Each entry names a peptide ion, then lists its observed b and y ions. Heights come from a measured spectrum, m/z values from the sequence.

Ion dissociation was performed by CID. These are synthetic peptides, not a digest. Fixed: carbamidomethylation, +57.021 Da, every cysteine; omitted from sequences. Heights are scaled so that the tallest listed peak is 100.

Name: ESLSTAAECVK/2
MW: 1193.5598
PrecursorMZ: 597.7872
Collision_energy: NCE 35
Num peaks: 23
217.082 3 b2
246.181 4 y2
330.166 6 b3
339.168 1 y6^2
389.692 3 y7^2
406.212 41 y3
417.198 8 b4
433.208 6 y8^2
489.750 14 y9^2
518.246 7 b5
533.266 4 y10^2
535.254 73 y4
589.283 35 b6
606.292 96 y5
660.320 7 b7
677.329 100 y6
778.376 54 y7
789.362 5 b8
865.408 62 y8
949.393 3 b9
978.492 14 y9
1048.462 13 b10
1065.525 2 y10

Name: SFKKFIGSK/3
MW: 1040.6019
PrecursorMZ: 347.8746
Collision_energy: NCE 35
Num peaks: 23
146.087 1 y3^2
147.113 6 y1
182.105 1 b3^2
202.629 4 y4^2
234.145 5 y2
235.108 12 b2
246.152 3 b4^2
276.163 13 y5^2
291.166 59 y3
319.687 16 b5^2
340.211 7 y6^2
363.203 3 b3
376.229 15 b6^2
404.250 100 y4
404.258 100 y7^2
448.255 8 b8^2
477.792 21 y8^2
491.298 10 b4
551.319 10 y5
638.366 4 b5
679.414 8 y6
751.450 1 b6
808.472 1 b7

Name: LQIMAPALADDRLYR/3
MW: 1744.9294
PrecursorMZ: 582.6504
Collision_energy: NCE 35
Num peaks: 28
175.119 1 y1
226.137 1 y3^2
242.150 17 b2
304.187 1 y4^2
338.182 1 y2
355.234 6 b3
361.701 1 y5^2
419.214 1 y6^2
451.266 1 y3
454.733 1 y7^2
486.274 2 b4
511.275 1 y8^2
557.312 2 b5
595.320 8 y10^2
607.367 1 y4
630.838 9 y11^2
648.342 1 b12^2
654.364 1 b6
696.359 61 y12^2
704.884 1 b13^2
722.394 1 y5
752.901 100 y13^2
786.416 1 b14^2
816.930 2 y14^2
837.421 1 y6
838.486 1 b8
1024.550 1 b10
1139.577 1 b11

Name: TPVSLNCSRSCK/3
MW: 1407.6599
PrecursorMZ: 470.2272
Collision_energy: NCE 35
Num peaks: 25
147.113 1 y1
154.075 1 y2^2
199.108 11 b2
275.642 1 y4^2
298.176 8 b3
307.143 1 y2
385.208 3 b4
394.175 1 y3
399.173 22 y6^2
456.195 13 y7^2
498.292 1 b5
508.253 1 b9^2
512.737 19 y8^2
550.277 3 y4
556.253 91 y9^2
605.787 100 y10^2
612.335 1 b6
631.784 2 b11^2
637.309 1 y5
654.313 20 y11^2
772.366 1 b7
797.339 1 y6
859.398 1 b8
911.382 1 y7
1015.499 1 b9

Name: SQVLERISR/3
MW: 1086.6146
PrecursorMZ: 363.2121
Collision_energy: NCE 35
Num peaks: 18
175.119 1 y1
188.121 1 y3^2
216.098 23 b2
262.151 1 y2
266.172 2 y4^2
315.166 5 b3
330.693 4 y5^2
357.201 19 b6^2
375.235 1 y3
387.235 30 y6^2
413.743 1 b7^2
428.250 1 b4
436.769 100 y7^2
457.259 1 b8^2
500.799 2 y8^2
531.336 1 y4
557.293 1 b5
713.394 1 b6

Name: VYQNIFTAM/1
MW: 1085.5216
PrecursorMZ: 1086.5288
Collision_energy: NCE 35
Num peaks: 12
322.143 1 y3
391.198 2 b3
469.212 2 y4
505.241 3 b4
582.296 2 y5
618.325 22 b5
696.339 3 y6
765.393 19 b6
824.397 5 y7
866.441 20 b7
937.478 100 b8
987.460 1 y8

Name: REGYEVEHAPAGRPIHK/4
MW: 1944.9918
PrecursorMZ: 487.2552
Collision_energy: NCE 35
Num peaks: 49
147.113 3 y1
199.132 1 y3^2
217.475 1 y5^3
253.622 1 b4^2
260.161 1 y7^3
284.172 1 y2
286.151 2 b2
316.191 1 y9^3
318.143 2 b5^2
334.154 1 b8^3
343.172 2 b3
354.219 2 y6^2
357.833 2 b9^3
361.877 5 y10^3
367.677 3 b6^2
390.184 1 b10^3
397.256 1 y3
404.891 2 y11^3
432.198 22 b7^2
437.914 16 y12^3
438.264 16 y8^2
473.783 9 y9^2
480.928 15 y13^3
494.309 1 y4
500.728 23 b8^2
506.236 6 b4
517.255 1 b14^3
536.246 43 b9^2
542.312 11 y10^2
554.290 5 y15^3
600.636 100 b16^3
606.833 41 y11^2
620.291 5 b11^2
635.278 34 b5
648.802 2 b12^2
650.410 2 y5
656.368 2 y12^2
707.431 1 y6
726.853 1 b13^2
734.347 17 b6
775.379 1 b14^2
778.468 1 y7
802.421 1 y14^2
831.921 5 b15^2
863.389 17 b7
875.521 3 y8
946.558 1 y9
1000.448 1 b8
1071.485 1 b9

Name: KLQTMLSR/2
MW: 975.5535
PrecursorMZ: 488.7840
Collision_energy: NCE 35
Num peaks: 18
175.119 6 y1
236.150 1 b4^2
242.186 10 b2
262.151 7 y2
304.165 1 y5^2
358.212 2 b6^2
368.195 1 y6^2
370.245 5 b3
375.235 12 y3
424.737 5 y7^2
471.293 19 b4
506.276 13 y4
602.333 3 b5
607.323 47 y5
715.417 4 b6
735.382 100 y6
802.449 4 b7
848.466 82 y7

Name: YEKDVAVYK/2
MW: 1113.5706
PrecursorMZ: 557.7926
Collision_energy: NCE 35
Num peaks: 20
290.179 1 y5^2
293.113 20 b2
310.176 26 y2
353.674 1 b6^2
403.208 15 b7^2
409.245 8 y3
411.740 44 y7^2
421.208 3 b3
476.261 8 y8^2
480.282 14 y4
484.740 1 b8^2
536.235 18 b4
579.350 27 y5
635.304 7 b5
694.377 63 y6
706.341 7 b6
805.409 32 b7
822.472 100 y7
951.515 9 y8
968.472 16 b8

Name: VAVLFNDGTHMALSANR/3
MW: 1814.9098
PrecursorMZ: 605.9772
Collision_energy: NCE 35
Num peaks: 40
171.113 1 b2
175.119 1 y1
224.119 1 y4^2
270.181 12 b3
280.661 1 y5^2
289.162 1 y2
316.180 1 y6^2
360.199 4 y3
383.265 8 b4
447.231 10 y4
450.229 2 y8^2
500.753 2 y9^2
527.769 7 b10^2
529.264 8 y10^2
530.334 10 b5
560.315 13 y5
586.777 4 y11^2
593.290 3 b11^2
628.808 10 b12^2
631.352 2 y6
643.799 20 y12^2
685.350 10 b13^2
717.333 100 y13^2
728.866 3 b14^2
759.404 4 b7
762.393 2 y7
773.875 84 y14^2
816.425 1 b8
821.406 1 b16^2
823.409 77 y15^2
858.928 11 y16^2
899.452 1 y8
917.473 1 b9
1000.499 1 y9
1054.532 1 b10
1057.521 1 y10
1172.548 1 y11
1185.572 1 b11
1256.609 1 b12
1286.591 1 y12

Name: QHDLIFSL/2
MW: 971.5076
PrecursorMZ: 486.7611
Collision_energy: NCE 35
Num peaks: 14
219.134 66 y2
266.125 1 b2
366.202 70 y3
377.698 4 b6^2
381.152 2 b3
421.214 61 b7^2
479.286 1 y4
494.236 4 b4
592.370 1 y5
607.320 93 b5
707.397 1 y6
754.388 100 b6
841.420 40 b7
844.456 1 y7

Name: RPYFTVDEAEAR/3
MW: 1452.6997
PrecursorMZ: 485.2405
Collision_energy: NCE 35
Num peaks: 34
175.119 4 y1
188.103 1 y3^2
209.116 1 b3^2
223.622 2 y4^2
246.156 19 y2
254.161 9 b2
282.650 1 b4^2
288.143 6 y5^2
333.174 12 b5^2
345.656 61 y6^2
375.199 59 y3
382.708 38 b6^2
395.190 20 y7^2
417.224 3 b3
440.222 48 b7^2
445.714 4 y8^2
446.236 82 y4
504.743 99 b8^2
519.249 1 y9^2
540.261 77 b9^2
564.293 9 b4
575.278 35 y5
600.780 8 y10^2
604.783 23 b10^2
640.301 7 b11^2
649.307 1 y11^2
665.341 33 b5
690.305 100 y6
764.409 41 b6
789.374 6 y7
879.436 9 b7
890.421 1 y8
1008.479 2 b8
1079.516 1 b9

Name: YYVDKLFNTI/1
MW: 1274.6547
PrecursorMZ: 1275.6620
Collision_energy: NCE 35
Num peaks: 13
426.202 5 b3
494.261 2 y4
541.229 15 b4
607.345 1 y5
669.324 25 b5
735.440 22 y6
782.408 100 b6
850.467 21 y7
929.477 96 b7
949.535 15 y8
1043.520 64 b8
1112.599 1 y9
1144.567 75 b9